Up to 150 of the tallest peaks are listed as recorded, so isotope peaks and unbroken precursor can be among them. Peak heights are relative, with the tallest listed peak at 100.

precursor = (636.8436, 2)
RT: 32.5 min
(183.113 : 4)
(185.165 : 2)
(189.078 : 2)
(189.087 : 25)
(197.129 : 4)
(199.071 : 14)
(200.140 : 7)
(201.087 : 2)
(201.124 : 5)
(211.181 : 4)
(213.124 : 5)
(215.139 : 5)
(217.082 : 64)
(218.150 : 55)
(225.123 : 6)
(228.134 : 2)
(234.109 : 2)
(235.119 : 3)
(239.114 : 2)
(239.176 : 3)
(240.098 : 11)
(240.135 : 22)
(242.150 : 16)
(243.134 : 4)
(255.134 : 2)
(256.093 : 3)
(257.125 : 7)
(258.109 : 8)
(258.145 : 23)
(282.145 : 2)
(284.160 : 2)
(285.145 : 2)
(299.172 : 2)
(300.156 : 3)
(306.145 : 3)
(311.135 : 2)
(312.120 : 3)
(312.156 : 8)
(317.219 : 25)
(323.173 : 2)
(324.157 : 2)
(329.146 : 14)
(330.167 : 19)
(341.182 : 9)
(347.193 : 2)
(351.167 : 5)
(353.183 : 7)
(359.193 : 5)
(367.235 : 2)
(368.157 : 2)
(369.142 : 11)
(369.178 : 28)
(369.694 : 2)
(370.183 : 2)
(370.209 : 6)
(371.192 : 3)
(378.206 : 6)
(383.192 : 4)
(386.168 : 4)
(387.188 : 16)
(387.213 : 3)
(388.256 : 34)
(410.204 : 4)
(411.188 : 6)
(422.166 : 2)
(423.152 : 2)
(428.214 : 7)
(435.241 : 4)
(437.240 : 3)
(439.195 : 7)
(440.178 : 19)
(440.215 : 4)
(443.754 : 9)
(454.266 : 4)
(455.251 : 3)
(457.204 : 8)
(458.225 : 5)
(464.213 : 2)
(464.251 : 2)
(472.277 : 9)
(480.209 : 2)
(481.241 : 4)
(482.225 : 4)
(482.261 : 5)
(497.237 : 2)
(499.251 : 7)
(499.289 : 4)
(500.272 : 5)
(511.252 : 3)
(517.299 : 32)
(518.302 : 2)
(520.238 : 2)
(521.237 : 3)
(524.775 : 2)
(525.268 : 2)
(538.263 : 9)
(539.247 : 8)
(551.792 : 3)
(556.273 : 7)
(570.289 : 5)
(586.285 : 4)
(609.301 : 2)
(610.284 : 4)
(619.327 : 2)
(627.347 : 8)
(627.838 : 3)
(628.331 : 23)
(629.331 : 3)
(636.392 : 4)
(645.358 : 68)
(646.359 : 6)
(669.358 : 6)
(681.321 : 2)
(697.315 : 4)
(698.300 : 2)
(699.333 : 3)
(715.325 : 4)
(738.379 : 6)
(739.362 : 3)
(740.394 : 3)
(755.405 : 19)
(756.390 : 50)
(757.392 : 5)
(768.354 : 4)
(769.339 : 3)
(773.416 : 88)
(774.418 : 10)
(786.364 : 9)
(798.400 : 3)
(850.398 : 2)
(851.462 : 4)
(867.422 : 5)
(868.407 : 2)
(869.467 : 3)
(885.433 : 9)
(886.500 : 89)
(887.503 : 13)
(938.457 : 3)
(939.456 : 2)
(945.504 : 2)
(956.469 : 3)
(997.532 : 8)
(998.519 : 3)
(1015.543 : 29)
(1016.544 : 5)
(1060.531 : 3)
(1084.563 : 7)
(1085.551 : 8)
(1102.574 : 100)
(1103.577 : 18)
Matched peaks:
m/z 218.150: y2
m/z 317.219: y3
m/z 388.256: y4
m/z 517.299: y5
m/z 645.358: y6
m/z 773.416: y7
m/z 387.213: y7^2
m/z 886.500: y8
m/z 443.754: y8^2
m/z 1015.543: y9
m/z 1102.574: y10
m/z 551.792: y10^2
m/z 258.145: b3
m/z 387.188: b4
m/z 500.272: b5
m/z 628.331: b6
m/z 756.390: b7
m/z 885.433: b8
m/z 956.469: b9
m/z 200.140: y2-H2O
m/z 201.124: y2-NH3
m/z 499.289: y5-H2O
m/z 627.347: y6-H2O
m/z 755.405: y7-H2O
m/z 378.206: y7-H2O^2
m/z 869.467: y8-NH3
m/z 435.241: y8-NH3^2
m/z 997.532: y9-H2O
m/z 998.519: y9-NH3
m/z 1084.563: y10-H2O
m/z 1085.551: y10-NH3
m/z 240.135: b3-H2O
m/z 369.178: b4-H2O
m/z 482.261: b5-H2O
m/z 738.379: b7-H2O
m/z 739.362: b7-NH3
m/z 867.422: b8-H2O
m/z 868.407: b8-NH3
m/z 938.457: b9-H2O
m/z 359.193: a4
m/z 472.277: a5
m/z 627.838: precursor-H2O^2
m/z 189.087: SE-CO internal
m/z 199.071: SE-H2O internal
m/z 201.087: EA internal
m/z 215.139: EL-CO internal
m/z 217.082: SE internal
m/z 225.123: EL-H2O internal
m/z 240.098: QE-H2O internal
m/z 242.150: LQ internal
m/z 243.134: EL internal
m/z 257.125: QQ internal
m/z 258.109: QE internal
m/z 282.145: EAV-H2O internal
m/z 300.156: EAV internal
m/z 311.135: QEA-H2O internal
m/z 312.156: ISE-H2O internal
m/z 329.146: QEA internal
m/z 330.167: ISE internal
m/z 353.183: ELQ-H2O internal
m/z 368.157: QQE-H2O internal
m/z 370.209: LQQ internal
m/z 371.192: ELQ internal
m/z 386.168: QQE internal
m/z 428.214: QEAV internal
m/z 457.204: QQEA internal
m/z 458.225: SELQ internal
m/z 499.251: ELQQ internal
m/z 370.183: b4-H2O+i
m/z 518.302: y5+i
m/z 629.331: b6+i
m/z 646.359: y6+i
m/z 757.392: b7+i
m/z 774.418: y7+i
m/z 887.503: y8+i
m/z 939.456: b9-H2O+i
m/z 1016.544: y9+i
m/z 1103.577: y10+i
Potential peptides:
1) GISELQQEAVAK: 0.99
Mods: none
Explained intensity: 81%
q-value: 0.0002
From protein: Cytochrome d ubiquinol oxidase, subunit I (cydA, Q8KBG9)
Protein positions: 305-316
Protein's organism: Chlorobaculum tepidum
Order not fixed by the main ion series: G1-I2, A11-K12

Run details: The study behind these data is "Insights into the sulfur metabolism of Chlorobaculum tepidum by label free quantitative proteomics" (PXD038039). The specimen is from Chlorobaculum tepidum TLS. Experimental condition: material: extracellular sulfur globules; time: 40 hours post incubation. The enzyme used for digestion was trypsin. Frag. method: HCD.